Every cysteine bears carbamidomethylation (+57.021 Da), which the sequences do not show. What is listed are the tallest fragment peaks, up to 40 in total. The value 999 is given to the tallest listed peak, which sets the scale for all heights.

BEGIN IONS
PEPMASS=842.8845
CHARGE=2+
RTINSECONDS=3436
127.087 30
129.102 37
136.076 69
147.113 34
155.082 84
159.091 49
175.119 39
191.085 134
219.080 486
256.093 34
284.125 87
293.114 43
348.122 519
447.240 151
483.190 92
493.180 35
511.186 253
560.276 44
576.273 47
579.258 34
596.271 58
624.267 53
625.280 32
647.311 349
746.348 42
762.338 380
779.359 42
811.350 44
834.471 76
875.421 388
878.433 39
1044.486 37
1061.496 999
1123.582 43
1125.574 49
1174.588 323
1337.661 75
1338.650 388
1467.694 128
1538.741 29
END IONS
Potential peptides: {"M[Oxidation]AEYIWIDAEGNTR": 0.99}
Mods: oxidation on M1 | Elemental formula: C73H109N19O25S | Precursor mass error: -1.1 ppm | Backbone bonds with an ion: 9 of 13 | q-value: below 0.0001 | Taxon: Sordaria macrospora | Measured neutral mass: 1683.754 Da | Specificity: one end was not made by the enzyme | Order not fixed by the main ion series: M1-A2, E10-T13
Annotation:
y1 175.119
y5 576.273
y6 647.311
y7 762.338
y8 875.421
y9 1061.496
y10 1174.588
y11 1337.661
b2 219.080
b3 348.122
b4 511.186
b5 624.267
b2-CH4SO 155.082
b3-CH4SO 284.125
b4-H2O 493.180
b5-CH4SO 560.276
b6-CH4SO 746.348
a2 191.085
a4 483.190
a5 596.271
internal EY 293.114
immonium Y 136.076
immonium W 159.091

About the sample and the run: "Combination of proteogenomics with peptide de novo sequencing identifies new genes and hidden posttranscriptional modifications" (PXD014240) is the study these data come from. organism=Sordaria macrospora. Experimental condition: strain: R19027 (wild type); genotype: wild type; genome: PRJNA391581; material: mycelium; time: 7 days; medium: BMM liquid medium; method: trypsin digestion, pH 8. Digest: trypsin.